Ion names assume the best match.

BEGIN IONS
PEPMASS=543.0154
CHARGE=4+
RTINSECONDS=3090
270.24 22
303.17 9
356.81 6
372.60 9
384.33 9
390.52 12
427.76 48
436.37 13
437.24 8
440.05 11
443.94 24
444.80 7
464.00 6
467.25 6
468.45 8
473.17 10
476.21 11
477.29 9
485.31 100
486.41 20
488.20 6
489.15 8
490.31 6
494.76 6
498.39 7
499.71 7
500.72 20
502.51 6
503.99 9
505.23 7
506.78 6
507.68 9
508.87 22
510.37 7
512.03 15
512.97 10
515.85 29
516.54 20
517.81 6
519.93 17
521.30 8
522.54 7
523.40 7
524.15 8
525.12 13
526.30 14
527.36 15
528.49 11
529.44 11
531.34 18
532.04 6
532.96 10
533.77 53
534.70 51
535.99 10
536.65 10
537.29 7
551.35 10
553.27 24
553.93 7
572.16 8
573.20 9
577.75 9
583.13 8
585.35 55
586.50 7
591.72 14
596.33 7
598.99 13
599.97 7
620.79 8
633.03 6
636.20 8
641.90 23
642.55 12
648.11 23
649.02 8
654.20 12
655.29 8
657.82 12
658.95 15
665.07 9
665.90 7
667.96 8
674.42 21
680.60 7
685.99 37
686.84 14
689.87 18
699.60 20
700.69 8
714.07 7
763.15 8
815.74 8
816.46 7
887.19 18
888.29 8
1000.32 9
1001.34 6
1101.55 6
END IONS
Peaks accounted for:
303.17 y3
440.05 y4
654.20 y6
427.76 y8^2
485.31 y9^2
585.35 y11^2
641.90 y12^2
699.60 y13^2
685.99 y18^3
1000.32 b8
500.72 b8^2
1101.55 b9
551.35 b9^2
521.30 y5-H2O or y14^3
1001.34 b8+i
Candidate: LNM[Oxidation]HPYDLTVDSLDVHAGR
ID confidence: very strong
Mods: oxidation on M3; Chemical formula: C93H145N27O31S; Monoisotopic mass: 2168.0321 Da; Precursor error: +0.2 ppm; Matched intensity: 27%; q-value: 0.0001; Observed mass: 2168.032 Da; Residues the ladder does not order: N2-Y6, S12-L13, D14-V15, A17-R19

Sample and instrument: Enzyme: trypsin. Fragmentation used: CID. Low-resolution MS/MS; allow 0.5 m/z on fragment masses.